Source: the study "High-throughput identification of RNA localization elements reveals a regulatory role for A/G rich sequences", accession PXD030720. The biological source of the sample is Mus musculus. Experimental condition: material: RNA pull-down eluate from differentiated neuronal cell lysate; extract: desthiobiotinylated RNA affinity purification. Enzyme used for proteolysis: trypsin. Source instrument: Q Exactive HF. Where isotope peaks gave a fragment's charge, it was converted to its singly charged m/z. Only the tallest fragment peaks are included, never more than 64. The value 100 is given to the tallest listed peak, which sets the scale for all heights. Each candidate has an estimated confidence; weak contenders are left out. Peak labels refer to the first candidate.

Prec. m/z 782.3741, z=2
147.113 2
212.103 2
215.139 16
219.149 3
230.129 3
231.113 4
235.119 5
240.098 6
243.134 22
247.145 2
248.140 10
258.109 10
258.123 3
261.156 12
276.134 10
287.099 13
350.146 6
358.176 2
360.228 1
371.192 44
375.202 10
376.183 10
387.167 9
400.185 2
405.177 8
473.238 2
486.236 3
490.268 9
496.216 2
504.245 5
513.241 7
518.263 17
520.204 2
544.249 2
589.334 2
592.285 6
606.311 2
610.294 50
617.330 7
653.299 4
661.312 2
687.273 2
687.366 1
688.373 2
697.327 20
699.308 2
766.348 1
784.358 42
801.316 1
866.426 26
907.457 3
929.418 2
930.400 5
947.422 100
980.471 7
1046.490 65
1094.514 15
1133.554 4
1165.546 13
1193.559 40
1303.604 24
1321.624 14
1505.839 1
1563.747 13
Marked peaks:
mz,ion
147.11,y1+
261.16,y2+
376.18,y3+
513.24,y4+
610.29,y5+
697.33,y6+
784.36,y7+
947.42,y8+
1046.49,y9+
1193.56,y10+
1321.62,y11+
661.31,y11++
243.13,b2+
371.19,b3+
518.26,b4+
617.33,b5+
1303.60,b11+
358.18,y3-H2O+
496.22,y4-NH3+
592.29,y5-H2O+
766.35,y7-H2O+
929.42,y8-H2O+
930.40,y8-NH3+
215.14,a2+
490.27,a4+
589.33,a5+
1563.75,precursor+
219.15,int FV-CO
235.12,int PH
240.10,int EQ-H2O
247.15,int FV
248.14,int QF-CO
258.11,int EQ
276.13,int QF
350.15,int PHD
375.20,int QFV
387.17,int EQF-H2O
405.18,int EQF
504.25,int EQFV
Putative peptide: IEQFVYSSPHDNK, near certain
PTMs: none | Formula: C70H102N18O23 | Theoretical neutral mass: 1562.7365 Da | Error: -1.8 ppm | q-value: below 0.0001 | Protein: Serine--tRNA ligase, cytoplasmic (Sars1, P26638) | Protein positions: 324-336 | Protein's organism: Mus musculus | Order not shown by the fragments: I1-E2